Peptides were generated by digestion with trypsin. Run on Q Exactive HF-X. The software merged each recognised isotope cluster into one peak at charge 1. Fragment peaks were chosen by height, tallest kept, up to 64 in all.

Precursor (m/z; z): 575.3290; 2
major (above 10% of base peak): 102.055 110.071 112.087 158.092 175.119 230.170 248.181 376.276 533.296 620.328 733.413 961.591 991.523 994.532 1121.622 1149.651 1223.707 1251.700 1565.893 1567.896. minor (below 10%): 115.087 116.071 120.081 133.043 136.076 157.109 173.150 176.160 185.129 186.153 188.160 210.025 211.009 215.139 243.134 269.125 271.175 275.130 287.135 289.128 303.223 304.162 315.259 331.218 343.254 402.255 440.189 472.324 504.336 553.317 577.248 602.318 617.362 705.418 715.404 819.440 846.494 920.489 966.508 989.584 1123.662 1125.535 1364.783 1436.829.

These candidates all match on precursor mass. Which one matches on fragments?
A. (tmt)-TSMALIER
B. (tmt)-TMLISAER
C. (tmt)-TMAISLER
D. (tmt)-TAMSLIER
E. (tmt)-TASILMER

D.

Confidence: 0.99
Peak assignments: imm E at 102.055, imm R-NH3 at 112.087, y1-H2O at 157.109, y1-NH3 at 158.092, y1 at 175.119, whole tag at 230.170, y2-NH3 at 287.135, a1 at 303.223, y2 at 304.162, b1 at 331.218, b2 at 402.255, b3 at 533.296, b4-H2O at 602.318, y5 at 617.362, b4 at 620.328, a5 at 705.418, b5-H2O at 715.404, b5 at 733.413, y7 at 819.440, b6 at 846.494, prec at 1149.651